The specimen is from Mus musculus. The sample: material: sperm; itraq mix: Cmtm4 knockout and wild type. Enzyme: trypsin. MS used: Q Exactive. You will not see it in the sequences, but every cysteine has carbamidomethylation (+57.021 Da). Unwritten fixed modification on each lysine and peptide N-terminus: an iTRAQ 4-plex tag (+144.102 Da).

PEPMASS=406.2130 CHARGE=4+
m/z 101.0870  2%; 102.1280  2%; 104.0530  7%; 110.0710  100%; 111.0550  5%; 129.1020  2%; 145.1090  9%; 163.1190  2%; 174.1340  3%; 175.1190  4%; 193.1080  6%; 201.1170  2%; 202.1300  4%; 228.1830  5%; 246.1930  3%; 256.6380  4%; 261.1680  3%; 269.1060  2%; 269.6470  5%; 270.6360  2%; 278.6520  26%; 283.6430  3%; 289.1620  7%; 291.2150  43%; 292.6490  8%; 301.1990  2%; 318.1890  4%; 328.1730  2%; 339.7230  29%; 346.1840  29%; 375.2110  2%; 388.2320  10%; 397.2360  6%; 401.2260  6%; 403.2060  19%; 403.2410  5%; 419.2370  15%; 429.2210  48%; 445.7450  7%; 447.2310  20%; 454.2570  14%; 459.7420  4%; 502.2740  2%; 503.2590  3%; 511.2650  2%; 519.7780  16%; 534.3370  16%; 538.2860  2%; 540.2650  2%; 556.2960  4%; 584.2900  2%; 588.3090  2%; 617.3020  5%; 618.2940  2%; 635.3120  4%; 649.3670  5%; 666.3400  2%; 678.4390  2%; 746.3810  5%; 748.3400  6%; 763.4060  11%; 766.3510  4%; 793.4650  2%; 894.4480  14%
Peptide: GSGTHMNDKDK - high, 99%
Modifications: only the fixed ones
Calculated monoisotopic mass: 1620.8255 Da
Cleavages seen: 9 of 10
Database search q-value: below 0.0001
Source protein: Basigin (Bsg, P18572)
Residues: 371-381
Observed mass: 1620.823 Da
Stretches of unproven order: K9-D10
Identified fragments:
m/z 101.0870  2% "unassigned"; 102.1280  2% "unassigned"; 104.0530  7% "imm. M"; 110.0710  100% "imm. H"; 111.0550  5% "unassigned"; 129.1020  2% "unassigned"; 145.1090  9% "whole tag"; 163.1190  2% "unassigned"; 174.1340  3% "a1+"; 175.1190  4% "unassigned"; 193.1080  6% "unassigned"; 201.1170  2% "unassigned"; 202.1300  4% "b1+"; 228.1830  5% "unassigned"; 246.1930  3% "unassigned"; 256.6380  4% "unassigned"; 261.1680  3% "a2+"; 269.1060  2% "int(HM)"; 269.6470  5% "unassigned"; 270.6360  2% "unassigned"; 278.6520  26% "unassigned"; 283.6430  3% "b5-H2O++"; 289.1620  7% "b2+"; 291.2150  43% "y1+"; 292.6490  8% "b5++"; 301.1990  2% "unassigned"; 318.1890  4% "a3+"; 328.1730  2% "b3-H2O+"; 339.7230  29% "y3++"; 346.1840  29% "b3+"; 375.2110  2% "unassigned"; 388.2320  10% "y2-H2O+"; 397.2360  6% "y4++"; 401.2260  6% "unassigned"; 403.2060  19% "unassigned"; 403.2410  5% "unassigned"; 419.2370  15% "a4+"; 429.2210  48% "b4-H2O+"; 445.7450  7% "y5-NH3++"; 447.2310  20% "b4+"; 454.2570  14% "y5++"; 459.7420  4% "unassigned"; 502.2740  2% "int(NDK)"; 503.2590  3% "int(DKD)"; 511.2650  2% "y6-NH3++"; 519.7780  16% "y6++"; 534.3370  16% "unassigned"; 538.2860  2% "unassigned"; 540.2650  2% "unassigned"; 556.2960  4% "a5+"; 584.2900  2% "b5+"; 588.3090  2% "y7++"; 617.3020  5% "int(NDKD)"; 618.2940  2% "unassigned"; 635.3120  4% "unassigned"; 649.3670  5% "unassigned"; 666.3400  2% "unassigned"; 678.4390  2% "y3+"; 746.3810  5% "unassigned"; 748.3400  6% "unassigned"; 763.4060  11% "unassigned"; 766.3510  4% "unassigned"; 793.4650  2% "y4+"; 894.4480  14% "unassigned"